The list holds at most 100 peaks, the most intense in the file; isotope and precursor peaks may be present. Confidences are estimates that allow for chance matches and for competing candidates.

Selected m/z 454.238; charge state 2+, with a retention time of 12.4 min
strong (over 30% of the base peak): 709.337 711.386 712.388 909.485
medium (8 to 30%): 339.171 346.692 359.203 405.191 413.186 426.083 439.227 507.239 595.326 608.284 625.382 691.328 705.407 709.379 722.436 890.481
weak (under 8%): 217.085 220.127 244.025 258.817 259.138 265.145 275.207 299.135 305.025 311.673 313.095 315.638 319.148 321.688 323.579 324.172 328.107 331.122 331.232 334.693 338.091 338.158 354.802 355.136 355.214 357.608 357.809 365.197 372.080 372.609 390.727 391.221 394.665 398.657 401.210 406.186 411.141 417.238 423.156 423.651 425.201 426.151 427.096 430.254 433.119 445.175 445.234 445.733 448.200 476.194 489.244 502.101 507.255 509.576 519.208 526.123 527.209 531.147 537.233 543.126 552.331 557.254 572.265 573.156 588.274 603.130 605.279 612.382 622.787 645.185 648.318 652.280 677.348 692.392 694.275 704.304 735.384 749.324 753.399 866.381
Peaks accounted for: 507.239 [y5], 608.284 [y6], 709.337 [y7], 691.328 [y7-H2O], 445.234 [parent-H2O^2], 445.733 [parent-NH3^2]
Interpretation: VVTTDASSK
Chance of being right: 65%
Runners-up: none of these (35%)
Measured neutral mass: 906.461 Da

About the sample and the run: The material is from Caulobacter vibrioides NA1000. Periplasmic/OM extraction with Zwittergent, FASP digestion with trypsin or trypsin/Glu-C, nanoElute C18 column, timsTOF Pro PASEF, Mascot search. Cleaved with trypsin. MS instrument: timsTOF Pro.